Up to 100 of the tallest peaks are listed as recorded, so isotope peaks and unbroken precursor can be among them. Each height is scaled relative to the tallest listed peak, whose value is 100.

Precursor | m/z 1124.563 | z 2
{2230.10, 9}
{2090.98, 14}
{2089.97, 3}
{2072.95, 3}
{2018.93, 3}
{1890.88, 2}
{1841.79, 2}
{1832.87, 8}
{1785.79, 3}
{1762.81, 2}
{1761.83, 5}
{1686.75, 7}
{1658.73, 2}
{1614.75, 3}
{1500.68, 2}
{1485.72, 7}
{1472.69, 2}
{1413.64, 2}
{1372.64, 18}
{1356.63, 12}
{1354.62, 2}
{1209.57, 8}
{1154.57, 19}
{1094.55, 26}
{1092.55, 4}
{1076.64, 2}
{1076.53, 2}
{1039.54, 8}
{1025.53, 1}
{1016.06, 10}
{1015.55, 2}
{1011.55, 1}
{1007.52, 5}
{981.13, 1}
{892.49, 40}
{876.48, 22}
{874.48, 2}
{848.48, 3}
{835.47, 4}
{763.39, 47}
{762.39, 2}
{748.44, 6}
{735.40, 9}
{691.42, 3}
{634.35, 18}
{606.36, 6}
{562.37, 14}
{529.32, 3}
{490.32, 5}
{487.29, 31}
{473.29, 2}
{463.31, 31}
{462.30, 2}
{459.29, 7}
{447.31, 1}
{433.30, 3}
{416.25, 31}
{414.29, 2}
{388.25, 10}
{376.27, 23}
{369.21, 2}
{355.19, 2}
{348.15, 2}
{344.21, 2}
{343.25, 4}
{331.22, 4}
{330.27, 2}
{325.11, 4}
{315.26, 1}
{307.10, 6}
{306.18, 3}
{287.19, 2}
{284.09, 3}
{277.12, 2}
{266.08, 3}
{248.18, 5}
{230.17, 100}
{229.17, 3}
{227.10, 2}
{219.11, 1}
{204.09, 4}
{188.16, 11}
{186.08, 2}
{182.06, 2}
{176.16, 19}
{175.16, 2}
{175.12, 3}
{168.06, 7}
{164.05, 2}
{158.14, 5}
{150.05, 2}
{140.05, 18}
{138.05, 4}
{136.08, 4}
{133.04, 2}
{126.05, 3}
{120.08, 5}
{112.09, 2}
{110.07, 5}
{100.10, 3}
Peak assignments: 376.27 is y1 +K(+229.16), 463.31 is y2 +S, 562.37 is y3 +V, 691.42 is y4 +E, 748.44 is y5 +G, 835.47 is y6 +S, 892.49 is y7 +G, 1007.52 is y8 +D, 1094.55 is y9 +S, 1209.57 is y10 +D, 1372.64 is y11 +Y, 1485.72 is y12 +I, 1614.75 is y13 +E, 1761.83 is y14 +F, 1832.87 is y15 +A, 416.25 is b1 +(+229.16)-W, 487.29 is b2 +A, 634.35 is b3 +F, 763.39 is b4 +E, 876.48 is b5 +I, 1039.54 is b6 +Y, 1154.57 is b7 +D, 1356.63 is b9 +SD, 1413.64 is b10 +G, 1500.68 is b11 +S, 1686.75 is b13 +GE, 874.48 is y7-H2O, 1076.53 is y9-H2O, 1354.62 is y11-H2O, 388.25 is a1, 459.29 is a2, 606.36 is a3, 735.40 is a4, 848.48 is a5, 1011.55 is a6, 1472.69 is a11, 219.11 is int. AF, 277.12 is int. FE, 348.15 is int. AFE, 120.08 is imm. F, 136.08 is imm. Y, 230.17 is whole tag
Best match: (+229.16)-WAFEIYDSDGSGEVSK(+229.16)
Conf.: near certain
Runners-up: none close
Monoisotopic mass: 2247.1101 Da
Share of listed intensity explained: 71%
Cleavages seen: 15 of 15
Precursor neutral mass: 2247.111 Da

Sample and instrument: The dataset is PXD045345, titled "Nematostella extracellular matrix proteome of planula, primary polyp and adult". The sample originates from Nematostella vectensis. Sample details: material: decellularized mesoglea (extracellular matrix). Proteins were cut into peptides with trypsin. Instrument of acquisition: Q Exactive.